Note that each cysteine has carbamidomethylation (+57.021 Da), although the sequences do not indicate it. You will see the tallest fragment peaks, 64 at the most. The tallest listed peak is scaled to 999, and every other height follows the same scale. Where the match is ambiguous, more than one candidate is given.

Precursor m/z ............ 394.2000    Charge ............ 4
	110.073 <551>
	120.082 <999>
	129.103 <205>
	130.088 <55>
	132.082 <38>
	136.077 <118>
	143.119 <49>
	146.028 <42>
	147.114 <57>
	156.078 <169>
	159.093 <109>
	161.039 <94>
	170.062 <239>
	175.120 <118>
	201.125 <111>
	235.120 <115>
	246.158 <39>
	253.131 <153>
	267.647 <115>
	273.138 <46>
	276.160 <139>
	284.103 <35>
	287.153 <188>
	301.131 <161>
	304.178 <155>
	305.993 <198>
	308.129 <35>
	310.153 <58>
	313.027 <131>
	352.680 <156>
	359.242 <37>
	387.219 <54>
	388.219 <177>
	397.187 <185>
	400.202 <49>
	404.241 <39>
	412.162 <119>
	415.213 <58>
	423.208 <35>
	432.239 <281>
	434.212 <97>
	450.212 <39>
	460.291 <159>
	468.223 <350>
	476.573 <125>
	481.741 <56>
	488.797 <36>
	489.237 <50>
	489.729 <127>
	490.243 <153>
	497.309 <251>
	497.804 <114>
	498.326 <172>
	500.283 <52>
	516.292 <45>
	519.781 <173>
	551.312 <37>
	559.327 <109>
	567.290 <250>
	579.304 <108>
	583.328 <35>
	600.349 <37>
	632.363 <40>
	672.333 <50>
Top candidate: FRQFQYHVASGPH (prob. 99%)
Mods: none
Chemical formula: C73H100N22O18
Monoisotopic mass: 1572.7586 Da
Precursor error: +7.8 ppm
Explained intensity: 54%
Bond coverage: 11 of 12
From protein: Zinc finger and SCAN domain-containing protein 1 (ZSCAN1, Q8NBB4)
Position in protein: 41-53
Taxon: Homo sapiens
Measured neutral mass: 1572.771 Da
Order not shown by the fragments: F1-R2
Peak annotations: 120.082 immonium F, 110.073 immonium H, 468.223 y5, 432.239 b3, 567.290 y6, 287.153 b2-NH3, 397.187 y4, 156.078 y1, 301.131 int. YH, 352.680 y7++, 304.178 b2, 253.131 y2, 489.729 y9-NH3++, 136.077 immonium Y, 235.120 y2-H2O, 579.304 b4, 434.212 y8++, 310.153 y3, 415.213 b3-NH3, 489.237 y9-H2O++, 400.202 int. YHV, 273.138 int. YH-CO, 404.241 a3, 450.212 y5-H2O, 551.312 a4

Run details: The sample analysed here came from Homo sapiens. Fragmentation used: HCD.